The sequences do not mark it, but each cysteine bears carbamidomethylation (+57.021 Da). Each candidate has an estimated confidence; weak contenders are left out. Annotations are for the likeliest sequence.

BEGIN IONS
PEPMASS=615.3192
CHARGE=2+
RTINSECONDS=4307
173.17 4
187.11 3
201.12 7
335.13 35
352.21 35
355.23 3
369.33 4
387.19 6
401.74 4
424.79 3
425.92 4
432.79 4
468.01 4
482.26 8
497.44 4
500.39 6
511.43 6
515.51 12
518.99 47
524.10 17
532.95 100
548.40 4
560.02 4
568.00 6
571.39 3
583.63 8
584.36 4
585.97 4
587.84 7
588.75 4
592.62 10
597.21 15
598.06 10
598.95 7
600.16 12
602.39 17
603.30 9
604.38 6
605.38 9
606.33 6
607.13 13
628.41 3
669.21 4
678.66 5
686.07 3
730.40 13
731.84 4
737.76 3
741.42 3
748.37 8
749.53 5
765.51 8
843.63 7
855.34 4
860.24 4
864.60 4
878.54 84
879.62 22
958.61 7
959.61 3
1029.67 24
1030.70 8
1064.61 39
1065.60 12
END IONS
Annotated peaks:
352.21	y2
602.39	y4
730.40	y5
843.63	y6
958.61	y7
1029.67	y8
515.51	y8(2+)
201.12	b2
387.19	b4
500.39	b5
628.41	b6
765.51	b7
878.54	b8
1064.61	b9
532.95	b9(2+)
584.36	y4-18
369.33	b4-18
482.26	b5-18
748.37	b7-17
173.17	a2
607.13	p-17(2+)
879.62	b8 M+1
959.61	y7 M+1
1030.70	y8 M+1
1065.60	b9 M+1
Top candidate: SLADLQHIWF
Assignment confidence: 0.99
Calculated mass: 1228.6241 Da; Mass error: -0.2 ppm; Intensity explained: 60%; Backbone bonds with an ion: 8 of 9; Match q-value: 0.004; Protein: Large ribosomal subunit protein uL29m (Tb09.160.5240, Q38EM7); Protein's organism: Trypanosoma brucei; Neutral mass: 1228.624 Da; Cleavage: one end was not made by the enzyme

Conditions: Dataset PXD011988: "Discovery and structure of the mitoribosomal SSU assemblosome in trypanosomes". The biological material was derived from Trypanosoma brucei brucei TREU927. Sample conditions: strain: TREU927; material: affinity-purified mitoribosomal small subunit assembly intermediate. Cleavage enzyme: trypsin. The instrument in this experiment was LTQ Orbitrap Elite. Low-resolution MS/MS; allow 0.5 m/z on fragment masses.